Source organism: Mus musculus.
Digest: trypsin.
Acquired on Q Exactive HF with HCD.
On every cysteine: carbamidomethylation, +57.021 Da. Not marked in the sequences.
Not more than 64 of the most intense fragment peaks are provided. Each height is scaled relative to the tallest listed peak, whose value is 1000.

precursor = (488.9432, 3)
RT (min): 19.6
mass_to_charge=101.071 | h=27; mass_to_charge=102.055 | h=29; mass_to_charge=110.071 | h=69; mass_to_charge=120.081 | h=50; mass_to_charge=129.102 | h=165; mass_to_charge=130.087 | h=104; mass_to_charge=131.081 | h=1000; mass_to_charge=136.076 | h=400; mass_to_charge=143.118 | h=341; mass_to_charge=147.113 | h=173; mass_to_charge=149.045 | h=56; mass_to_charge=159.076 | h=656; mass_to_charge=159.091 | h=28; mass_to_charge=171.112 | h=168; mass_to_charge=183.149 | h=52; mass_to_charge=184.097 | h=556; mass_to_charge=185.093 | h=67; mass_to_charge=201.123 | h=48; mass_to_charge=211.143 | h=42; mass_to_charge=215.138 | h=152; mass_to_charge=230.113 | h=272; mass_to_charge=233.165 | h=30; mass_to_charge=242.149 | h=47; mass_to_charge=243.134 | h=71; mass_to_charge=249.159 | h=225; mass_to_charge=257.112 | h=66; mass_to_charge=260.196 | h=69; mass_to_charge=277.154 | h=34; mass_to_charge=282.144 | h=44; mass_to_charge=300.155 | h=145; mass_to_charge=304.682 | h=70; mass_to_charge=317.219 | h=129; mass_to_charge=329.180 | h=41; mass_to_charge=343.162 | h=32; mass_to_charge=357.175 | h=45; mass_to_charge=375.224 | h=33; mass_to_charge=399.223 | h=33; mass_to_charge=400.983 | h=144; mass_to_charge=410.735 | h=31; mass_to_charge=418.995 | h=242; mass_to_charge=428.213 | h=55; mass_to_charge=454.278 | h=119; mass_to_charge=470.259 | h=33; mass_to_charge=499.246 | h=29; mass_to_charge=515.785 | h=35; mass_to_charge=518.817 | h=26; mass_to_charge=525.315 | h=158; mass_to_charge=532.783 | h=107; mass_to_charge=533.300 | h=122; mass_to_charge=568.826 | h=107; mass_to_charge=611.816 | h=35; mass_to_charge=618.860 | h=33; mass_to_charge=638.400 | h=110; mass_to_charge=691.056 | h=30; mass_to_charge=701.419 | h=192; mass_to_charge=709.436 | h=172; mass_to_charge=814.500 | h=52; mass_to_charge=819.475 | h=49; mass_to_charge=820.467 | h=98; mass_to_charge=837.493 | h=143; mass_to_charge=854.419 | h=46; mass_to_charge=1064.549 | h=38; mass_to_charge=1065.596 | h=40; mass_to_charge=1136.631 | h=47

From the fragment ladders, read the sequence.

For precursor m/z 488.9432 and charge 3+: neutral mass 1463.808 Da.

y ladder from the C-terminus, baseline water + proton = 19.018:
y1 147.113: +128.095 = K
y2 260.196: +113.083 = L/I
y3 317.219: +57.023 = G
y4 454.278: +137.059 = H
y5 525.315: +71.037 = A
y6 638.400: +113.085 = L/I
y7 709.436: +71.036 = A
y8 837.493: +128.057 = Q
y 1065.596: +228.103 = perhaps D + L/I, or E + V, or M + P, or N + N (order unknown)
y 1136.631: +71.035 = A
MH+ - last y ion: 328.18 = an open gap

From the N-terminus, the b series, with one proton (1.007) as its origin:
b2 159.076: +158.069 = perhaps A + S, or G + T (order unknown)
b3 230.113: +71.037 = A
b4 329.180: +99.067 = V

That gives <gap 158.069>AVA<gap 228.103>QALAHGLK; these steps do not settle the rest. L stands for leucine or isoleucine, which have the same mass.

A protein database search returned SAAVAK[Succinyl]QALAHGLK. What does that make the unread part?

158.069 Da is SA, whose residues add up to 158.069.
228.103 Da is K[Succinyl], whose residues add up to 228.111.
Its calculated mass is 1463.810 Da, and the precursor gives 1463.808.

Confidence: near certain
Fragment annotation:
ion	m/z
y1	147.113
y2	260.196
y3	317.219
y4	454.278
y5	525.315
y6	638.400
y7	709.436
y8	837.493
y9	1065.596
y9^2+	533.300
y10	1136.631
y10^2+	568.826
b2	159.076
b3	230.113
b4	329.180
y1-H2O	129.102
y1-NH3	130.087
y8-NH3	820.467
y8-NH3^2+	410.735
a2	131.081
int(AV-CO)	143.118
int(AV)	171.112
int(AAV)	242.149
int(AK[Succinyl])	300.155
int(K[Succinyl]Q)	357.175
int(VAK[Succinyl])	399.223
int(AK[Succinyl]Q)	428.213
int(AVAK[Succinyl])	470.259
immonium Q	101.071
immonium H	110.071